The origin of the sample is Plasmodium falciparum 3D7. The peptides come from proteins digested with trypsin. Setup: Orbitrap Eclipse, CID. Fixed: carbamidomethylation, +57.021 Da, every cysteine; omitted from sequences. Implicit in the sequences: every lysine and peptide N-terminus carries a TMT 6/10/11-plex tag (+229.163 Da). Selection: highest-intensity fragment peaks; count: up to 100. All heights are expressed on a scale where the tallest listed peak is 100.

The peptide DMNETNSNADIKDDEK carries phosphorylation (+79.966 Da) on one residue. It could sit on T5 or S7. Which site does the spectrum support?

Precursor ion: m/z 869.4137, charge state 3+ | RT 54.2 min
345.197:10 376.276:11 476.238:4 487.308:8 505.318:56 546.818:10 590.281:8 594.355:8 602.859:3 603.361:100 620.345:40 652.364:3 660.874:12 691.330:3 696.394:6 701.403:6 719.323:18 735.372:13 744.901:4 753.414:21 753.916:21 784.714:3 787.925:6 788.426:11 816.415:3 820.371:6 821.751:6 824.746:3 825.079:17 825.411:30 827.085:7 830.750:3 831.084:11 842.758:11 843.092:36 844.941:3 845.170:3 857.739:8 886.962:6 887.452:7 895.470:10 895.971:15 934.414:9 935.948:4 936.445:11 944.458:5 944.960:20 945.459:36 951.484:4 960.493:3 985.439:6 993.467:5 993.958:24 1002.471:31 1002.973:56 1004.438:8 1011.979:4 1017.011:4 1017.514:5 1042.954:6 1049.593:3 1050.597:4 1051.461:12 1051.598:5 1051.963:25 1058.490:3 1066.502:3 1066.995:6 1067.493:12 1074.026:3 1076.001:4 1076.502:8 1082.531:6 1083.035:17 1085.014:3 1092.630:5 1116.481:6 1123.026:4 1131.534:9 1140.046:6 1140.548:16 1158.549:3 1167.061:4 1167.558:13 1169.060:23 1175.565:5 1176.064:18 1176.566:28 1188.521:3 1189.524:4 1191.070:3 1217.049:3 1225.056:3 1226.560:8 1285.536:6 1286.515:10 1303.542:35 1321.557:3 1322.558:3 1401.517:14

S7 bears the modification, and the peptide is DMNETNS[Phospho]NADIKDDEK. What is seen for b5 at 820.371 and b6 at 934.414 fits S7 and does not fit T5.

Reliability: confident, 99%
Assigned peaks: 345.197 b1 | 376.276 y1 | 476.238 b2 | 487.308 y2-H2O | 505.318 y2 | 546.818 y5++ | 590.281 b3 | 594.355 y6-H2O++ | 603.361 y6++ | 620.345 y3 | 652.364 y7-NH3++ | 660.874 y7++ | 691.330 a4 | 696.394 y8++ | 701.403 int. DIKD | 719.323 b4 | 735.372 y4 | 744.901 y9-NH3++ | 753.414 y9++ | 753.916 y9++ isotope | 787.925 y10-H3PO4++ | 788.426 y10-H3PO4++ isotope | 820.371 b5 | 844.941 y11-H3PO4++ | 887.452 b12-H3PO4++ | 895.470 y12-H3PO4++ | 895.971 y12-H3PO4++ isotope | 934.414 b6 | 935.948 y12-NH3++ | 944.458 y12++ | 944.960 b13-H3PO4++ | 945.459 b13-H3PO4++ isotope | 985.439 b13-NH3++ | 1002.471 b14-H3PO4++ | 1002.973 b14-H3PO4++ isotope | 1017.011 y14-H3PO4++ | 1017.514 y14-H3PO4++ isotope | 1042.954 b14-NH3++ | 1051.461 b14++ | 1051.963 b14++ isotope | 1066.995 b15-H3PO4++ | 1067.493 b15-H3PO4++ isotope | 1082.531 y15-H3PO4++ | 1092.630 y5 | 1188.521 b9-H3PO4 | 1189.524 b9-H3PO4 isotope | 1303.542 b10-H3PO4 | 1401.517 b10